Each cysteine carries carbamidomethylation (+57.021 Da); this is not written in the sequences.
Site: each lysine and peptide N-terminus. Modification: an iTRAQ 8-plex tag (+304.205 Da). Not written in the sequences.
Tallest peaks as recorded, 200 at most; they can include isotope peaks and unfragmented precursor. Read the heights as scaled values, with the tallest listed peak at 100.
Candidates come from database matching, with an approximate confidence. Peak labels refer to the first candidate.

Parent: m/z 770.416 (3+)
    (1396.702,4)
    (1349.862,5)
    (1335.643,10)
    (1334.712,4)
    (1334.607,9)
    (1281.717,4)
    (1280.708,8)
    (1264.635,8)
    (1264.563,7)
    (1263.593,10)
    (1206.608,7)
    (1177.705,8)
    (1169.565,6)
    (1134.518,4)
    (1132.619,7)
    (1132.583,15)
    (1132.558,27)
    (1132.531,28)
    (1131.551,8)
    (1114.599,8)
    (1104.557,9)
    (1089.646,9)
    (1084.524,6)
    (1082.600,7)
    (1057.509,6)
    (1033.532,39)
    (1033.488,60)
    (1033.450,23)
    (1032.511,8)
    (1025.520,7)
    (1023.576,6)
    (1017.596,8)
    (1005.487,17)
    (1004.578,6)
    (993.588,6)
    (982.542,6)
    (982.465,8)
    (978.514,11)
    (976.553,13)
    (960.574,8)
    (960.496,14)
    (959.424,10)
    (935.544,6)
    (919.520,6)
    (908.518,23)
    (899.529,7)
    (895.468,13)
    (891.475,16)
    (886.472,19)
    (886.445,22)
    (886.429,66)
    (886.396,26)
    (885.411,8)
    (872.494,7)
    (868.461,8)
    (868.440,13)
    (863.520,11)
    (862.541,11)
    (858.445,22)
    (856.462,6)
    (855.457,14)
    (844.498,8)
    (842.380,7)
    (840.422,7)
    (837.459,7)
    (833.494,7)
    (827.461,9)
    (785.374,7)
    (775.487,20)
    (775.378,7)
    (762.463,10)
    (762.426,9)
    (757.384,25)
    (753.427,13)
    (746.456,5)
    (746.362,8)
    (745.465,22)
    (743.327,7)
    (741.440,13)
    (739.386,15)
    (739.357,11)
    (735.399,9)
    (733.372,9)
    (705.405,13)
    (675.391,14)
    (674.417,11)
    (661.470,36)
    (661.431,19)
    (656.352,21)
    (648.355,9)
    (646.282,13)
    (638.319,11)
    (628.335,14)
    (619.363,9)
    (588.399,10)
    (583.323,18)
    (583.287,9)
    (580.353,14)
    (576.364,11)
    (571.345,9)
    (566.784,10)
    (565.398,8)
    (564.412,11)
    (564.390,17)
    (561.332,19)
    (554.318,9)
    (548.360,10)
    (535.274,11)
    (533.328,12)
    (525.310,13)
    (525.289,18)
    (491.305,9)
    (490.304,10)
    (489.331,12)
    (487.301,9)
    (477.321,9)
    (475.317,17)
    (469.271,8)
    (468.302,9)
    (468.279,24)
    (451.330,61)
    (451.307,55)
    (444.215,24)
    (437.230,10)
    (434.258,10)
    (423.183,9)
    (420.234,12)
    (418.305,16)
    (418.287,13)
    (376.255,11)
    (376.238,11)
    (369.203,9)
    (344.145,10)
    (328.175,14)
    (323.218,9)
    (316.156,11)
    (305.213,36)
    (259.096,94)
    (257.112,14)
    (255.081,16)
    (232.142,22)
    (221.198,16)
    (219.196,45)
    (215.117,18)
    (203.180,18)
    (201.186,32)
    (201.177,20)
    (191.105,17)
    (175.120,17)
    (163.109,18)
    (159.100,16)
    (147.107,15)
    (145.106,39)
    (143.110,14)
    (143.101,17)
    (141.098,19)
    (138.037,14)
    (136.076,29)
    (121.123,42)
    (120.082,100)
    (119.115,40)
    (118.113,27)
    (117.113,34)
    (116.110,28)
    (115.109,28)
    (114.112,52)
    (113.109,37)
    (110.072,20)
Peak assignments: 886.43 is b_5+, 1033.49 is b_6+, 114.11 is tag reporter, 121.12 is tag reporter, 119.12 is tag reporter, 113.11 is tag reporter, 305.21 is whole tag, 117.11 is tag reporter, 136.08 is imm(Y), 115.11 is tag reporter, 116.11 is tag reporter, 118.11 is tag reporter, 1132.56 is b_7+, 757.38 is b_4+, 468.28 is b_1+, 775.49 is y_4+, 525.29 is b_2+, 739.39 is b_4-H2O+, 628.34 is a_3+, 580.35 is y_8-H2O++, 564.41 is y_2+, 862.54 is y_5+, 638.32 is b_3-H2O+, 1263.59 is b_8+, 827.46 is y_12++, 1177.71 is y_8+
Candidate: YGMTEFVMALSNPLK
Certainty: 99%
Could also be: -
PTMs: only the fixed ones
Chemical formula: C91[13C]14H169N23[15N]2O28S2
Calculated mass: 2308.2421 Da
Share of listed intensity explained: 25%
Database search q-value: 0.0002
Observed mass: 2308.226 Da
Likely interfering peptide: SLAEGESVEFAIESDPDGR (3+), giving 175.12 is y_1+, 232.14 is y_2+, 444.22 is y_4+, 576.36 is b_3+, 705.41 is b_4+, 762.43 is b_5+, 891.48 is b_6+, 1206.61 is b_9+

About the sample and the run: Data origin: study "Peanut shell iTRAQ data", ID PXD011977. Sample origin: Arachis hypogaea. Proteins were digested with trypsin. Measured on TripleTOF 5600.